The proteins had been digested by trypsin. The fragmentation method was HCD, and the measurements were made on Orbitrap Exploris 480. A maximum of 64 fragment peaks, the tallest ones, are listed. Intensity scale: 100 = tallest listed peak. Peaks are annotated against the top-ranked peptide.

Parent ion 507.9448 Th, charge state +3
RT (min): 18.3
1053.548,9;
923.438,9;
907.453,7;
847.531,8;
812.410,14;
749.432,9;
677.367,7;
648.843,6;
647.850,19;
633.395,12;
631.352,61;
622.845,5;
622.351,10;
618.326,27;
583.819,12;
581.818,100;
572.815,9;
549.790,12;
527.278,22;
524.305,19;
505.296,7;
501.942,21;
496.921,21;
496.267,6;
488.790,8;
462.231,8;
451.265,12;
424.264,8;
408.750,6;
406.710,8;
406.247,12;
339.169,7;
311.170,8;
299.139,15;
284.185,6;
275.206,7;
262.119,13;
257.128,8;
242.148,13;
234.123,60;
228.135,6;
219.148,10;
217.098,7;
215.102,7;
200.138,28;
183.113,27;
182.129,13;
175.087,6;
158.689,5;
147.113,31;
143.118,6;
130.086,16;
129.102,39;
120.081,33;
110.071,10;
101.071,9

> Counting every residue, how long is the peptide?
14 residues long.

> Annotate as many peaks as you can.
101.071	a1
110.071	Imm-H
129.102	y1-H2O
130.086	y1-NH3
147.113	y1
200.138	a2
228.135	b2
242.148	internal-GAI
275.206	y2
339.169	b4-NH3
406.247	y3
406.710	y7^2+
451.265	b5-H2O
501.942	prec-H2O^3+
527.278	y9^2+
549.790	b11-H2O^2+
583.819	y10^2+
618.326	y5
647.850	y12^2+
749.432	b8-H2O
812.410	y7
923.438	y8-NH3
1053.548	y9

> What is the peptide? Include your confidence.
QVGAILQGHPDMKK - secure

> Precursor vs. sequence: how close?
Since the calculated m/z is 507.9451, the error works out to -0.5 ppm.

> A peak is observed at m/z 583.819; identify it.
The peak at m/z 583.819 is y10^2+: the last 10 residues (ILQGHPDMKK), charge 2+.

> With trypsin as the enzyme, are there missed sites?
Yes; the enzyme missed 1, after K13.